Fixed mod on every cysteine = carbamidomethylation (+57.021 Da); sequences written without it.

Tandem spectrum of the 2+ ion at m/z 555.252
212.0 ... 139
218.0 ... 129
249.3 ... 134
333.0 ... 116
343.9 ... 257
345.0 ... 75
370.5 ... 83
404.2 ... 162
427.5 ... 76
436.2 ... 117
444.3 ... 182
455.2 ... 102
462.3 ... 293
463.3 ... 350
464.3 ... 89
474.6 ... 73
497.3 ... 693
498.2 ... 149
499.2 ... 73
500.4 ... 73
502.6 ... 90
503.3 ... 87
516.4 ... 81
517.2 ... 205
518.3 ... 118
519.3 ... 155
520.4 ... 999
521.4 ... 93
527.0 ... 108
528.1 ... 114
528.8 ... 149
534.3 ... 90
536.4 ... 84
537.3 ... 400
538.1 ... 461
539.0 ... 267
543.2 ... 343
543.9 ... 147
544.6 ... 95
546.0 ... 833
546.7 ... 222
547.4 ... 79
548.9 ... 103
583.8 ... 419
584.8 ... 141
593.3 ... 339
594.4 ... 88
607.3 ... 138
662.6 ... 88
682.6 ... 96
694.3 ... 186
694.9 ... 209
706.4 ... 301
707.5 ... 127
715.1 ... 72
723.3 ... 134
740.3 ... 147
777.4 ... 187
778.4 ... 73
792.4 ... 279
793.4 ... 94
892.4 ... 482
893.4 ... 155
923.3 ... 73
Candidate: GCDALMDSLK (confidence 0.99)
Calculated monoisotopic mass: 1108.4893 Da | Bonds covered: 5 of 9 | Precursor neutral mass: 1108.489 Da
Assigned peaks: 218.0 [b2], 333.0 [b3], 404.2 [b4], 444.3 [y4-H2O], 462.3 [y4], 517.2 [b5], 546.0 [precursor-H2O^2+], 593.3 [y5], 594.4 [y5 isotope], 706.4 [y6], 707.5 [y6 isotope], 777.4 [y7], 778.4 [y7 isotope], 892.4 [y8], 893.4 [y8 isotope]

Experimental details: Digested with trypsin. The spectra were recorded with CID fragmentation. Fragment m/z values are accurate only to about 0.5.